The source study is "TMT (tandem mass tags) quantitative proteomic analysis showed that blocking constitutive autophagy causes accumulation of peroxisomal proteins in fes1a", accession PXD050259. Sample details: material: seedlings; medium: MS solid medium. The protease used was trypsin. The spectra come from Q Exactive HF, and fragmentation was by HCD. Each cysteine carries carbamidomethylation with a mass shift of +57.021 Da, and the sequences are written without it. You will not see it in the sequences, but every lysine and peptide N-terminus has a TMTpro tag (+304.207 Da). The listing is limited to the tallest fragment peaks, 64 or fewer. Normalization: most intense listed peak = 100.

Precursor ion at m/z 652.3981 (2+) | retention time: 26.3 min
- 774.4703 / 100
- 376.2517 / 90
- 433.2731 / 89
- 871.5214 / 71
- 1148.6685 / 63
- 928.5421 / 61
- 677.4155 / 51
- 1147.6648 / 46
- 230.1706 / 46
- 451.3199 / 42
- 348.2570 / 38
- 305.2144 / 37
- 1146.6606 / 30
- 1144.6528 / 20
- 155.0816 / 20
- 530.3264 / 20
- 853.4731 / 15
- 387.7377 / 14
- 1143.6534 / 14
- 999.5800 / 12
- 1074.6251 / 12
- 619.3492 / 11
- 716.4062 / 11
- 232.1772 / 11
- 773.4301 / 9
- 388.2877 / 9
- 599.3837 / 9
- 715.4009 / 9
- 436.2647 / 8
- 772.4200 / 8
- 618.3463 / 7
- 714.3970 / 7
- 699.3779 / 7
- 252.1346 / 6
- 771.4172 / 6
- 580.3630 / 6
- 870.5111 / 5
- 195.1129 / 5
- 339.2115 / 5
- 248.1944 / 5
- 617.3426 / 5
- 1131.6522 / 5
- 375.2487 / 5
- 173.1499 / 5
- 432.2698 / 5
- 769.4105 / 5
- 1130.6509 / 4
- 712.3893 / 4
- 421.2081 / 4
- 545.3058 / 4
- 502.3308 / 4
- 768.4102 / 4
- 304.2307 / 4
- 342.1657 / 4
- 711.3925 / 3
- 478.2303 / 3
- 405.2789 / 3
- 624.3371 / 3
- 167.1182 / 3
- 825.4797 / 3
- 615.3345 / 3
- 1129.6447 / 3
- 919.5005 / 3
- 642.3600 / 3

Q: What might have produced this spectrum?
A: AGPPPEK [0.99]

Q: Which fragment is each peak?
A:
- 155.0816: GP internal
- 167.1182: PP-CO internal
- 195.1129: PP internal
- 252.1346: GPP internal
- 305.2144: whole tag
- 348.2570: a1
- 376.2517: b1
- 387.7377: y4^2+
- 405.2789: a2
- 421.2081: PPPE internal
- 433.2731: b2
- 436.2647: y5^2+
- 451.3199: y1
- 502.3308: a3
- 530.3264: b3
- 580.3630: y2
- 677.4155: y3
- 774.4703: y4
- 825.4797: a6
- 853.4731: b6
- 871.5214: y5
- 928.5421: y6

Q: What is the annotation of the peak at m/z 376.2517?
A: The signal at m/z 376.2517 corresponds to b1, namely the first residue (A), charge 1+.

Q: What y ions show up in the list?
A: y1, y2, y3, y4, y5 and y6.

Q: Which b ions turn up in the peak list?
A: b1, b2, b3 and b6.